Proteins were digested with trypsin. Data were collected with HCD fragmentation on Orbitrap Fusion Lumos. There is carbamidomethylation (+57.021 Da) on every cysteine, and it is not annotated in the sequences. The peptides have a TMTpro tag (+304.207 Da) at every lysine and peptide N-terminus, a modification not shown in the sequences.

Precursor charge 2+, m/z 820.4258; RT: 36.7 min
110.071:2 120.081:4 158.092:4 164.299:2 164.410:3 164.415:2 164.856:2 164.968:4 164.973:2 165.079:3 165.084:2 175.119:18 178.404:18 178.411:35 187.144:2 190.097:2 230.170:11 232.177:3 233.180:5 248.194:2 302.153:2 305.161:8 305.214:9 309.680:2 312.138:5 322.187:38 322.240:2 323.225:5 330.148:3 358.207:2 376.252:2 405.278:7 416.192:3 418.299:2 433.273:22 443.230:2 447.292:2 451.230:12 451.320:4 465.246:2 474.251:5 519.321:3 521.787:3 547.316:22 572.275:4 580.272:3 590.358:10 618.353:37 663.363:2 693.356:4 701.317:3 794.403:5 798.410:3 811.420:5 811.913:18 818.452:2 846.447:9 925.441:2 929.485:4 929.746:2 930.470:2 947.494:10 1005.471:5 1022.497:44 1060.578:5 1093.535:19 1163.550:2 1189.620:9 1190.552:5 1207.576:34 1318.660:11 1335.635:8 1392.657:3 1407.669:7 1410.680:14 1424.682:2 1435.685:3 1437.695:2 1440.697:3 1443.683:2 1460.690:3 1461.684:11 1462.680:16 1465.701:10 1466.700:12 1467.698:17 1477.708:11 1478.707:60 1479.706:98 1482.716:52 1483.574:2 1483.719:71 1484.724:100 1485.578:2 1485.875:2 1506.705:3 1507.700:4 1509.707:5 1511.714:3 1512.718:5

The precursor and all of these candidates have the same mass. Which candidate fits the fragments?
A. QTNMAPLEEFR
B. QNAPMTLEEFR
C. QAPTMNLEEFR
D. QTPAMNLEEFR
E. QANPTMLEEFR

B. The b and y ion matches total 11 for A, 18 for B, 11 for C, 11 for D and 14 for E.

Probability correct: 99%
Fragment annotation: immonium F = 120.081 | y1-NH3 = 158.092 | y1 = 175.119 | y2-NH3 = 305.161 | tag ion = 305.214 | int PMT-H2O = 312.138 | y2 = 322.187 | int PMT = 330.148 | a1 = 405.278 | b1 = 433.273 | int PMTL = 443.230 | y3 = 451.230 | a2 = 519.321 | b2 = 547.316 | int PMTLE = 572.275 | y4 = 580.272 | a3 = 590.358 | b3 = 618.353 | y5 = 693.356 | int PMTLEE = 701.317 | y6 = 794.403 | p-H2O++ = 811.420 | p-NH3++ = 811.913 | a5 = 818.452 | b5 = 846.447 | y7 = 925.441 | b6-H2O = 929.485 | b6-NH3 = 930.470 | b6 = 947.494 | y8-NH3 = 1005.471 | y8 = 1022.497 | b7 = 1060.578 | y9 = 1093.535 | b8 = 1189.620 | y10-NH3 = 1190.552 | y10 = 1207.576 | b9 = 1318.660